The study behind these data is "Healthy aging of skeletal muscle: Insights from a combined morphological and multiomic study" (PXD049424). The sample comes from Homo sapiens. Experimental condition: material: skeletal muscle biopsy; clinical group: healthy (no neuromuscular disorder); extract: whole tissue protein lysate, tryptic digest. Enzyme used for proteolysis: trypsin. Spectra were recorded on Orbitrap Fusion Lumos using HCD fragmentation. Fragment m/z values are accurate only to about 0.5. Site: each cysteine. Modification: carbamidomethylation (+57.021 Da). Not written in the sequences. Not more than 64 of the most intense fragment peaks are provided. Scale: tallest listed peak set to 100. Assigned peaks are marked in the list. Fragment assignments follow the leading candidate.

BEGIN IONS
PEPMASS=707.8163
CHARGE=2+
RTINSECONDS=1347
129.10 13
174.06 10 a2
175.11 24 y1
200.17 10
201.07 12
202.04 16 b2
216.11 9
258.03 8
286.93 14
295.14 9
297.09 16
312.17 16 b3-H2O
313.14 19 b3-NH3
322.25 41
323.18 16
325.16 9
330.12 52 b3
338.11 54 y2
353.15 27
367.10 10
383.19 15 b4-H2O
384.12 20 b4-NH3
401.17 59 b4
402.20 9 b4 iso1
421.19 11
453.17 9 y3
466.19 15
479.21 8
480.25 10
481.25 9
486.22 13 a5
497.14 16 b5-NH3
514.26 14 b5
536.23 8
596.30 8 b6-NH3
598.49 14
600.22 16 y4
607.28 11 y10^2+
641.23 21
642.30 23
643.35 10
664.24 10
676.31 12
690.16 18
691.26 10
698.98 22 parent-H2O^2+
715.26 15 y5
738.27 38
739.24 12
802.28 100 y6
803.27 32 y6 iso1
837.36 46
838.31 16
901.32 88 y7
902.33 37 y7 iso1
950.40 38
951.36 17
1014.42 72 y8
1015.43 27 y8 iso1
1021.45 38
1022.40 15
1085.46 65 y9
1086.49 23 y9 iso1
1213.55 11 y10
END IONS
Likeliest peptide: NSQALVSDM(ox)DYR 99%
Mods: oxidation on M9
Monoisotopic mass: 1413.6194 Da
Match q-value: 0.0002
Species: Homo sapiens
Precursor neutral mass: 1413.618 Da
Stretches of unproven order: N1-S2